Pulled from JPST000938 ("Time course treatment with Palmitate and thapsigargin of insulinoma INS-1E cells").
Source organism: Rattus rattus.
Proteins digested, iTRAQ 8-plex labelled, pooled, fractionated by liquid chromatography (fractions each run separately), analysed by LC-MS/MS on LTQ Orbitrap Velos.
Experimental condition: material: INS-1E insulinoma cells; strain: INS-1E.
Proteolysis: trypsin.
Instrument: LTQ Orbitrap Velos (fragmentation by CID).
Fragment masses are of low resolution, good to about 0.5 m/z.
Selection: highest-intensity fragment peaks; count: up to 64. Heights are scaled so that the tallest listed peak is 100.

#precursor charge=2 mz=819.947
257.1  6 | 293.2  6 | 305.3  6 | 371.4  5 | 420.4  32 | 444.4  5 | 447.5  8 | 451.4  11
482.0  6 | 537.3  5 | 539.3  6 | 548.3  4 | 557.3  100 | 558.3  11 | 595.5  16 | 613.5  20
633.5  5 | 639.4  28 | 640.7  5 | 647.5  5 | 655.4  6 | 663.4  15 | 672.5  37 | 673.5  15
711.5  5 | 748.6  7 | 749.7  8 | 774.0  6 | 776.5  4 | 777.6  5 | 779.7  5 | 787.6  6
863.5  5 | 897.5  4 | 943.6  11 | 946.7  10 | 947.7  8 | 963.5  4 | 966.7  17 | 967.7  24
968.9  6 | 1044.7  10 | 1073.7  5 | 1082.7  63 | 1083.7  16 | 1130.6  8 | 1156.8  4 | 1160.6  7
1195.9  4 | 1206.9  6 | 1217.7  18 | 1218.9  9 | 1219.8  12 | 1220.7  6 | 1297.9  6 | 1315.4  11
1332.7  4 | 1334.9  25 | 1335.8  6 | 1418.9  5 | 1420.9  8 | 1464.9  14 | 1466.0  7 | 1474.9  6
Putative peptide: [iTRAQ8plex]-DK[iTRAQ8plex]DDLGPDR
Certainty: 99%
Molecular formula: C55[13C]14H115N19[15N]2O24 | Share of listed intensity explained: 48% | Bonds covered: 6 of 8 | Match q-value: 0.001 | From protein: GTPase activating protein and VPS9 domains 1 (Gapvd1, D4A022) | Protein positions: 1000-1008 | Measured neutral mass: 1637.879 Da
Assigned peaks: 420.4 b1; 444.4 y4; 557.3 y5; 558.3 y5+i; 655.4 y6-17; 672.5 y6; 673.5 y6+i; 787.6 y7; 967.7 b3; 968.9 b3+i; 1082.7 b4; 1083.7 b4+i; 1195.9 b5; 1219.8 y8; 1220.7 y8+i; 1464.9 b8; 1466.0 b8+i